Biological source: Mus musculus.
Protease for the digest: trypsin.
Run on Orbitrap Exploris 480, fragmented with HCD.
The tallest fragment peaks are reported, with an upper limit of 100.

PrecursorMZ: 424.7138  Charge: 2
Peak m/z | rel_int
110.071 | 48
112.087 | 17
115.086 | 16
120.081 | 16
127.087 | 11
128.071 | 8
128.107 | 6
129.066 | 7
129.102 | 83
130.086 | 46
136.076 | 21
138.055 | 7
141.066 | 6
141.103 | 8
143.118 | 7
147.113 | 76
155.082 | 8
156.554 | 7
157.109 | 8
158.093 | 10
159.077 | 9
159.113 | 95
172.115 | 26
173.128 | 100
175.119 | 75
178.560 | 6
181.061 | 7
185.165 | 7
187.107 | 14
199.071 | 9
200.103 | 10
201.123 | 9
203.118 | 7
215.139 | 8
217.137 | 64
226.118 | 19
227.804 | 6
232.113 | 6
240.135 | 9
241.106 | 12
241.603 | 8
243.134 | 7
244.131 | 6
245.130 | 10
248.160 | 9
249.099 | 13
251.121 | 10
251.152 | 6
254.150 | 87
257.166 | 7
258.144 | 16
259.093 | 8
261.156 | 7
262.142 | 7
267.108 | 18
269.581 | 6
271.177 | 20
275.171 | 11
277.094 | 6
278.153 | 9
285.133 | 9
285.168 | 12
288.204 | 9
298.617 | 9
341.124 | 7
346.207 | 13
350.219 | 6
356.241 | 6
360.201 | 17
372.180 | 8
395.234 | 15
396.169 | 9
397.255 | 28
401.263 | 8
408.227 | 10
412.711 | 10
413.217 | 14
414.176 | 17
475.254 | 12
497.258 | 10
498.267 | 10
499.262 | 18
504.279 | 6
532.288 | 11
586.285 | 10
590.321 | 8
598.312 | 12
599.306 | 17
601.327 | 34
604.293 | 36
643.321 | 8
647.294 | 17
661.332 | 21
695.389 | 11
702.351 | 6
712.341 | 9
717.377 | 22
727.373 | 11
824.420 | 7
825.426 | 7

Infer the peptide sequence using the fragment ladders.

In neutral form, the 2+ precursor at m/z 424.7138 has a mass of 847.413 Da.

Starting from water plus a proton (19.018), the y series reads from the C-terminus:
y1 147.113: +128.095 = K
y2 275.171: +128.058 = Q
y3 346.207: +71.036 = A
y4 475.254: +129.047 = E
y5 604.293: +129.039 = E
y6 717.377: +113.084 = L/I
The gap from the last y ion to the whole peptide (MH+) is 131.04, which corresponds to M

The matched sequence, MLEEAQK, has a theoretical mass of 847.411 Da. Caveat: nothing in these steps tells L from I.

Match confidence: confident
Annotation:
- y1-H2O, 129.102
- y1-NH3, 130.086
- y1, 147.113
- a2, 217.137
- b2, 245.130
- y2-NH3, 258.144
- y2, 275.171
- y3, 346.207
- y4, 475.254
- y5-H2O, 586.285
- y5, 604.293
- y6, 717.377